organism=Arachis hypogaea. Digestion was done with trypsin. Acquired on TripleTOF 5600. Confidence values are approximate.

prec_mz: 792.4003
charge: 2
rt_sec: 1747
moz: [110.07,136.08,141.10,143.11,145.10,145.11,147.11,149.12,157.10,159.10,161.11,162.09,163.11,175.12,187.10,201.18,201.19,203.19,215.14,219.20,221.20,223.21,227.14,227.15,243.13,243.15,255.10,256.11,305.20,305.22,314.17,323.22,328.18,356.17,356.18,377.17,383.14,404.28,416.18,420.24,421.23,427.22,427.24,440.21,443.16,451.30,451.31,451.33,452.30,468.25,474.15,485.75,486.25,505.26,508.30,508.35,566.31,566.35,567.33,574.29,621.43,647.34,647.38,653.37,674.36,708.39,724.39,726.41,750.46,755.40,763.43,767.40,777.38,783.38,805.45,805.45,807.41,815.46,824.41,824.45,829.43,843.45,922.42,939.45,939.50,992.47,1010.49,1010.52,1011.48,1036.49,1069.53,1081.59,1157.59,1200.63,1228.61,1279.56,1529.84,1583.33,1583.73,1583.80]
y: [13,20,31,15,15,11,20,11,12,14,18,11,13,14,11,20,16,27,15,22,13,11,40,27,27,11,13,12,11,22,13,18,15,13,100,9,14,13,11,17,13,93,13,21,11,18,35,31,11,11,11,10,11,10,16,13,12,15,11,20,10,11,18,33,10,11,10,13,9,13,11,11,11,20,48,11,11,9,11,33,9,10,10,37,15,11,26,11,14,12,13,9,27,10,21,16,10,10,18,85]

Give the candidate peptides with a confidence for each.
  [+42.0106]-ALEAFADGNSDK[+304.2054], 90%

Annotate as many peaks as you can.
b2 (227.14), b3 (356.18), b4 (427.22), y1 (451.31), y2 (566.35), b5 (574.29), y3 (653.37), p-H2O²⁺ (783.38), y5-NH3 (807.41), y5 (824.45), y7 (1010.52), y8 (1157.59), y9 (1228.61), p (1583.80)

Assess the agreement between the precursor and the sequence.
theoretical_mz=792.3964; error=+5.0 ppm.